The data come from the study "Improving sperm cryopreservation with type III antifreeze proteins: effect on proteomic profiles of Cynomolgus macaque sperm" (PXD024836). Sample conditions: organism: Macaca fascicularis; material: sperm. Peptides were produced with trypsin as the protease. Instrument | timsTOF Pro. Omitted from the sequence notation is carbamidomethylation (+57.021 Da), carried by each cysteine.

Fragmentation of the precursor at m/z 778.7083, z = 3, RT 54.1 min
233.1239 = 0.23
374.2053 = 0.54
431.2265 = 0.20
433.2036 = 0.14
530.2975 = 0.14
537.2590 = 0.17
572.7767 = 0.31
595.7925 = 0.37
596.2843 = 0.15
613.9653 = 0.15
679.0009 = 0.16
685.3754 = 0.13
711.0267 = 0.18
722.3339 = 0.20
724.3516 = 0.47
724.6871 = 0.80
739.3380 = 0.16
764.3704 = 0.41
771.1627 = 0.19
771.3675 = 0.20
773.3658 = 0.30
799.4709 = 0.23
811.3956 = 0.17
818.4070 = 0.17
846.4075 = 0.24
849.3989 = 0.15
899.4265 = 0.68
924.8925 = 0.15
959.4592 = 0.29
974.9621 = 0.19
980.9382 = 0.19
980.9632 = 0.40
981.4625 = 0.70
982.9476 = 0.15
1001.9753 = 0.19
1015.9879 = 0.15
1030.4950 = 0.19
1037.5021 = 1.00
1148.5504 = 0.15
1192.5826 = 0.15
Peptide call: YPIYGVQWHPEK(+43.01)APYEWK - very low, 30%
Fragment ions: a2 at 233.1239, b3 at 374.2053, int. PIYG at 431.2265, b4 at 537.2590, b9²⁺ at 572.7767, y9²⁺ at 595.7925, y5 at 722.3339, y17³⁺ at 724.3516, y17³⁺ isotope at 724.6871, b12²⁺ at 771.3675, b14-H2O²⁺ at 846.4075, y14²⁺ at 899.4265, y15²⁺ at 980.9632, y15²⁺ isotope at 981.4625, y16²⁺ at 1037.5021